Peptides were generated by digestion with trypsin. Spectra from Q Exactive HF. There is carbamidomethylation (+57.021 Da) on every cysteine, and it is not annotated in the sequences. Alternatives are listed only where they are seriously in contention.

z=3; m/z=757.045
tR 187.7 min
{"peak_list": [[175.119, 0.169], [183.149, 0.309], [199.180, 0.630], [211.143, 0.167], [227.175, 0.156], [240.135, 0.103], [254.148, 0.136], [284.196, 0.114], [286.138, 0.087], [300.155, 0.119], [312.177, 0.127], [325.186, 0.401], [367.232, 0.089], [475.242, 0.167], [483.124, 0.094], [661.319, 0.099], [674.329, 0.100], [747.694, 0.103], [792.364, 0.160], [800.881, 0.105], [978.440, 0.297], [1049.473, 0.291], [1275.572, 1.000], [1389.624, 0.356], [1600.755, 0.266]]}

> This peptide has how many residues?
It contains 19 residues.

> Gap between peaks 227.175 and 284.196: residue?
The distance between the peaks is 57.021, which fits the residue mass of glycine (G), 57.021.

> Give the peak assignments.
y1 at 175.119, y2 at 312.177, y3 at 475.242, y4 at 661.319, y5 at 792.364, y6 at 978.440, y7 at 1049.473, y9 at 1275.572, y10 at 1389.624, b2 at 227.175, b3 at 284.196, b4-18 at 367.232, a2 at 199.180, internal-PI-28 at 183.149, internal-PI at 211.143, internal-VGE at 286.138, internal-PIN at 325.186

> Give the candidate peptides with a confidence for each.
LLGTVGEPINPEAWMWYHR
Confidence in the match: 99%

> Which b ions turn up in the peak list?
b2 and b3.

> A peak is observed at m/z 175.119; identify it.
m/z 175.119 is identified as y1, representing the last residue (R), charge 1+.

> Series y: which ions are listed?
y1, y2, y3, y4, y5, y6, y7, y9 and y10.

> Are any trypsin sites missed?
There are none.